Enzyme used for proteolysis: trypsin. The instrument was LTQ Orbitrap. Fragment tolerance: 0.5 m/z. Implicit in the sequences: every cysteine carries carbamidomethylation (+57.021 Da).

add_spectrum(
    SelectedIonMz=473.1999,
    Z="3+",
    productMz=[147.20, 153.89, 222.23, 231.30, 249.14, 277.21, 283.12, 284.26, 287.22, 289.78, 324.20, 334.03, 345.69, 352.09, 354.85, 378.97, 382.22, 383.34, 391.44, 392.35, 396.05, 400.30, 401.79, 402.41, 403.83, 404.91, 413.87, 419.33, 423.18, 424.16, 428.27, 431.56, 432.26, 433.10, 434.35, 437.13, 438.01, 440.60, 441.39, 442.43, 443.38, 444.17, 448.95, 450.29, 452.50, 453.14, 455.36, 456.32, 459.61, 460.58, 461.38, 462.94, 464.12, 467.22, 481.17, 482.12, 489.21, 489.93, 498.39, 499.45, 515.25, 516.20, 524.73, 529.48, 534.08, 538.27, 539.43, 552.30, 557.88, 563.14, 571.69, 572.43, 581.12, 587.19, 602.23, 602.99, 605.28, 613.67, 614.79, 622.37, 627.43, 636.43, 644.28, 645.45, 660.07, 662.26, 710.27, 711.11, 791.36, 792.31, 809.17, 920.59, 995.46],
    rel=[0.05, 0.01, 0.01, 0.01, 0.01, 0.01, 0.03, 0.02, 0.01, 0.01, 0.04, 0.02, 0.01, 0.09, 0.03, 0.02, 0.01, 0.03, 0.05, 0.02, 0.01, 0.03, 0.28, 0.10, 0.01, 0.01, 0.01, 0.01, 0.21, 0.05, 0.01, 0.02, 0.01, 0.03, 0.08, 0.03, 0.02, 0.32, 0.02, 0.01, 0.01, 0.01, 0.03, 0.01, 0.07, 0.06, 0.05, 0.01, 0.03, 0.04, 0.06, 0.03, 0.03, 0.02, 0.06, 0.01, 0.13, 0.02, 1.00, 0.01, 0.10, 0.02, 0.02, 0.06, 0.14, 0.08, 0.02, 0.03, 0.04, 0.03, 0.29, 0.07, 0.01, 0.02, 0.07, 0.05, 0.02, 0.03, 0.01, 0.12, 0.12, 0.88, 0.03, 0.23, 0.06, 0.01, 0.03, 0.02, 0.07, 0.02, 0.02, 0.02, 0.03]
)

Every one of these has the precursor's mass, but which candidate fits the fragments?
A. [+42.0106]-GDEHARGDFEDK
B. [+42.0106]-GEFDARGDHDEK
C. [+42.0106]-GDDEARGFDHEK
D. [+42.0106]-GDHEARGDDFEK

Select D ([+42.0106]-GDHEARGDDFEK). Ion matches (b and y): 12 for A, 7 for B, 6 for C and 17 for D.

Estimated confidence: 0.99
Interpreted peaks: y1 147.20; a3 324.20; b3 352.09; b6++ 354.85; b7++ 383.34; y10+++ 401.79; y3 423.18; y3 iso1 424.16; b8++ or y11+++ 440.60; b4 481.17; b4 iso1 482.12; b9-H2O++ 489.21; b9++ 498.39; b5-H2O or y9++ 534.08; y4 538.27; y4 iso1 539.43; b5 552.30; b10++ 571.69; y10++ 602.23; b11-H2O++ 627.43; b11++ 636.43; y6 710.27; y6 iso1 711.11; b9 995.46